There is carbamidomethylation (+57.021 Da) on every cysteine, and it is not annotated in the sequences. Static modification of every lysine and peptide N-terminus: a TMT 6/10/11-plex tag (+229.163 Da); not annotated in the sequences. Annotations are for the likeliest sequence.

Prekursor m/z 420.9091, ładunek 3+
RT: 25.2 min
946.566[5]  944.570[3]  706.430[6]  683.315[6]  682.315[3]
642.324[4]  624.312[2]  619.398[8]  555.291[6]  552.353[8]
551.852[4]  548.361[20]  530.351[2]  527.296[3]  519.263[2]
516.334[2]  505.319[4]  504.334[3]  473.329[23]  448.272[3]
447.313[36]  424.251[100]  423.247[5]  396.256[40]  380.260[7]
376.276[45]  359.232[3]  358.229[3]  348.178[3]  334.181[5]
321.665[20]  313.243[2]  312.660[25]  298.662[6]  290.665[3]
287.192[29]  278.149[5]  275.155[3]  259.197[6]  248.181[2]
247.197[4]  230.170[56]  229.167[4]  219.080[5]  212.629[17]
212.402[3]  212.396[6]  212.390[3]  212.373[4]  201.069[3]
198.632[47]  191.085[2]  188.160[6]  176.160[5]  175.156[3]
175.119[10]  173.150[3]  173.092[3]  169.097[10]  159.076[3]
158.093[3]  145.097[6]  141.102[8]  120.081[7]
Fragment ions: 376.276 (y1) | 447.313 (y2) | 548.361 (y3) | 619.398 (y4) | 706.430 (y5) | 287.192 (b1) | 424.251 (b2) | 212.629 (b2++) | 555.291 (b3) | 278.149 (b3++) | 642.324 (b4) | 321.665 (b4++) | 530.351 (y3-H2O) | 624.312 (b4-H2O) | 312.660 (b4-H2O++) | 348.178 (b5-H2O++) | 259.197 (a1) | 396.256 (a2) | 527.296 (a3) | 145.097 (internal AT-CO) | 159.076 (internal SA) | 173.092 (internal AT) | 191.085 (internal MS-CO) | 201.069 (internal MS-H2O) | 219.080 (internal MS) | 230.170 (intact tag)
Top candidate: GHMSATAK (0.99)
Calculated mass: 1259.7062 Da | Precursor error: -0.6 ppm | Explained intensity: 67%

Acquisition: Species sampled: Mus musculus. Experimental condition: material: liver. The enzyme used for digestion was trypsin. Instrument | Q Exactive HF.